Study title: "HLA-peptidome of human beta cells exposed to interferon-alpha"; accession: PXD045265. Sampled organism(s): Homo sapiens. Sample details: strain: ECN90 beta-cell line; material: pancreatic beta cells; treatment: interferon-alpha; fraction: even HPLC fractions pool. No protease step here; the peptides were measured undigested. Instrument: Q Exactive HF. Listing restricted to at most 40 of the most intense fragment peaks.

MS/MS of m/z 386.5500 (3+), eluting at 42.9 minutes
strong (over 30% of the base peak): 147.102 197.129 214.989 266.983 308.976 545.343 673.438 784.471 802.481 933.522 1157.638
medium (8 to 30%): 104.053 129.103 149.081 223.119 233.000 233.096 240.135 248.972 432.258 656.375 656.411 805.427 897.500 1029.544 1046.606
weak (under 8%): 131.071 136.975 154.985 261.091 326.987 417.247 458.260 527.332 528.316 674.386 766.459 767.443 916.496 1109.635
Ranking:
  [Gln->pyro-Glu]-QLMEKLREK 0.99
Elemental formula: C50H88N14O15S
Calculated monoisotopic mass: 1156.6274 Da
Share of listed intensity explained: 60%
Bond coverage: 6 of 8
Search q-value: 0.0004
Neutral mass: 1156.628 Da
Stretches of unproven order: R7-K9
Matched peaks:
y7	933.522
parent	1157.638
y6-H2O	784.471
y6	802.481
y5	673.438
a2	197.129
y4	545.343
M immonium	104.053
y1-H2O	129.103
y5-NH3	656.411
y8	1046.606
int. ME-CO	233.096
y3	432.258
y7-H2O++	458.260
y4-H2O	527.332
int. ME	261.091
y7-NH3	916.496
y4-NH3	528.316